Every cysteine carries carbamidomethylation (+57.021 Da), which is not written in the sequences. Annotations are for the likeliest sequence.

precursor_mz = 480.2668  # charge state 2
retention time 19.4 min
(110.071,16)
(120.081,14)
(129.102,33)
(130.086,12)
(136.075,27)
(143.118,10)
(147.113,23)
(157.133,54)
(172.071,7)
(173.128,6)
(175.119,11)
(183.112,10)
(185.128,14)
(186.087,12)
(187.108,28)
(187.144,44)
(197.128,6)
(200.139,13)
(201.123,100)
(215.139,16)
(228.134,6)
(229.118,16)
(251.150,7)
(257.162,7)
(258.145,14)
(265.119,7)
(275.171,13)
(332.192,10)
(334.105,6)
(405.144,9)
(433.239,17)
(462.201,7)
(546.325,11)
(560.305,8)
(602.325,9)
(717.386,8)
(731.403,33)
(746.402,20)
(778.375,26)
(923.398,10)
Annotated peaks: {"129.102": "y1-H2O", "130.086": "y1-NH3", "147.113": "y1", "201.123": "a2", "229.118": "b2", "257.162": "y2-H2O", "258.145": "a3", "275.171": "y2", "332.192": "y3", "433.239": "y4", "546.325": "y5", "731.403": "y7"}
First choice: DLGQITGQK (fairly confident)
PTMs: none
Formula: C40H70N12O15
Measured neutral mass: 958.519 Da
Order not fixed by the main ion series: D1-L2, G3-Q4

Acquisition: Recorded for this sample: organism: human gut metagenome; material: feces (ex vivo cultured gut microbiota). Protein cleavage by trypsin. Fragment spectra were generated by HCD and measured on Orbitrap Exploris 480.